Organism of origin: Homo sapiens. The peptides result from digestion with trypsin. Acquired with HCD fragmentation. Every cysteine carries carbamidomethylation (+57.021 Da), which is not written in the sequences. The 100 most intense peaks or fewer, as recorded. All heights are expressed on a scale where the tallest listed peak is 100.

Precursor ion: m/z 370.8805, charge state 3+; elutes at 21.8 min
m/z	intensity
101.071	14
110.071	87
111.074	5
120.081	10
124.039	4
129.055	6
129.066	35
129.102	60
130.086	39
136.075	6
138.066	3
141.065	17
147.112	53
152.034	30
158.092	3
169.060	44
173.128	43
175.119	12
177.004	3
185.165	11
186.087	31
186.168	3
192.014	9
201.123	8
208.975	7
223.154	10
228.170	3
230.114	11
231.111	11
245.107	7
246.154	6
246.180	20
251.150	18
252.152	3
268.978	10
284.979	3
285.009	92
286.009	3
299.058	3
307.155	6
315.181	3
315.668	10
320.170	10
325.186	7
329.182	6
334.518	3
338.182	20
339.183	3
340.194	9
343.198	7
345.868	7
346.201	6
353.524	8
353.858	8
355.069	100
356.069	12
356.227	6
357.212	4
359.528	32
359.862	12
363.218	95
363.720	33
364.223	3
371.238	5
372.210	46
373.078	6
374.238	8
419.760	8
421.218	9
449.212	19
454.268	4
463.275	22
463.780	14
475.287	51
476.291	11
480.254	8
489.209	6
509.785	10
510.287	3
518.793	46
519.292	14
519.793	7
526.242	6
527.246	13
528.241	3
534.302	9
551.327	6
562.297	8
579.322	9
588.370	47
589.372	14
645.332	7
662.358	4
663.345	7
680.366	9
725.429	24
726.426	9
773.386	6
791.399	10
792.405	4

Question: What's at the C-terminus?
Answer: Lysine, K.

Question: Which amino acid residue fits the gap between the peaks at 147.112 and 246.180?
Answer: That is a gap of 99.068, so it matches valine (V) (residue mass 99.068).

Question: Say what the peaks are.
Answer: y1 +K at 147.112, y2 +V at 246.180, y3 +Q at 374.238, y4 +T at 475.287, y5 +L at 588.370, y6 +H at 725.429, y6++ at 363.218, y7++ +L at 419.760, y8++ +S at 463.275, b2 +GQ at 186.087, y1-H2O at 129.102, y1-NH3 at 130.086, y2-H2O at 228.170, y3-H2O at 356.227, y3-NH3 at 357.212, y8-H2O++ at 454.268, y9-NH3++ at 518.793, b2-NH3 at 169.060, a2 at 158.092, int SLH-H2O at 320.170, int LTQ-H2O at 325.186, int QSL at 329.182, int SLH at 338.182, int LTQ at 343.198, int HLTQ at 480.254, imm. Q at 101.071, imm. H at 110.071, imm. H isotope at 111.074, int SLH isotope at 339.183, y6++ isotope at 363.720, y6++ 2nd isotope at 364.223, y8++ isotope at 463.780, y4 isotope at 476.291, y9-NH3++ isotope at 519.292, y9-NH3++ 2nd isotope at 519.793, y5 isotope at 589.372, y6 isotope at 726.426

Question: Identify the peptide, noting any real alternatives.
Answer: GQSLHLTQVK - 99%

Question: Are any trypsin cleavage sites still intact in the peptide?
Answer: None present.

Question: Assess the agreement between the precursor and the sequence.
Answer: The calculated value is m/z 370.8804, and the resulting error is +0.3 ppm.